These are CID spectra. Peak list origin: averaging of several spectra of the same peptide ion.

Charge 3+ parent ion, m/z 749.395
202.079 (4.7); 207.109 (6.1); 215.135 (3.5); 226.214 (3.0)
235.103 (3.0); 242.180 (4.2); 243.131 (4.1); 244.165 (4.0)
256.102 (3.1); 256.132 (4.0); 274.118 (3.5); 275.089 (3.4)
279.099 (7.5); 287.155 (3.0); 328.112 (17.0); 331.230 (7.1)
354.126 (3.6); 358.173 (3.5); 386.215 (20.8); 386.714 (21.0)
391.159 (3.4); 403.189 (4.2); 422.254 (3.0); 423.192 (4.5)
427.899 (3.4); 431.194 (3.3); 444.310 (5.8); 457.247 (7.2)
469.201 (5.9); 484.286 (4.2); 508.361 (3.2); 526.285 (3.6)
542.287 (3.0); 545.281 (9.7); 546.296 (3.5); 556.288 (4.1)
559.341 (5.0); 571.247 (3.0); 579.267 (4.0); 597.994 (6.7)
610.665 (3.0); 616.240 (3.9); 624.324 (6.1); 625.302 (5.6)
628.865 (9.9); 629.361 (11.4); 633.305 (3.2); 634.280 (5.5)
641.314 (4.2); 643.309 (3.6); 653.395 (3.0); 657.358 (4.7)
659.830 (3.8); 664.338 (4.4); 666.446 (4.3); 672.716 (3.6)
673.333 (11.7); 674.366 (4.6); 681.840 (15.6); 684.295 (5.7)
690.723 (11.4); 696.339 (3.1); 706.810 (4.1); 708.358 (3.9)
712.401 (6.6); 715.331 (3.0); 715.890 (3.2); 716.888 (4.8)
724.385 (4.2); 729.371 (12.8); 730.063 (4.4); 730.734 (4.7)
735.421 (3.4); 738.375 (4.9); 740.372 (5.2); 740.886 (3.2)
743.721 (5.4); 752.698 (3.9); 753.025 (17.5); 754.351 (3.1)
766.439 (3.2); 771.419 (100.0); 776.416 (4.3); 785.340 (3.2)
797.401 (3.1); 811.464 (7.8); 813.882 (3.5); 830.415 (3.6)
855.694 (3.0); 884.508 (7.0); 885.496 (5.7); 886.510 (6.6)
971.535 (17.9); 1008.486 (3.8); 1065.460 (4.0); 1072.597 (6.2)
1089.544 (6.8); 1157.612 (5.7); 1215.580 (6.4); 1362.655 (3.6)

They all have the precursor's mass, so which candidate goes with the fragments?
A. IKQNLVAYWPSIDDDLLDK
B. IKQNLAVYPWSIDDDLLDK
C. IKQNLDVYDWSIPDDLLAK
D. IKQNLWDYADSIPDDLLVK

C, namely IKQNLDVYDWSIPDDLLAK.

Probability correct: 99%
Ion assignments: y3 = 331.230 | y4 = 444.310 | y5 = 559.341 | y6 = 674.366 | y7 = 771.419 | y7^2 = 386.215 | y8 = 884.508 | y9 = 971.535 | y10 = 1157.612 | b2 = 242.180 | b4 = 484.286 | b6 = 712.401 | b7 = 811.464 | b9 = 1089.544 | b9^2 = 545.281 | b11 = 1362.655 | b11^2 = 681.840 | b12^2 = 738.375 | b11-NH3^2 = 673.333 | b12-H2O^2 = 729.371 | p-NH3^3 = 743.721 | int. WS-H2O = 256.102 | int. WS = 274.118 | int. YD = 279.099 | int. PDD = 328.112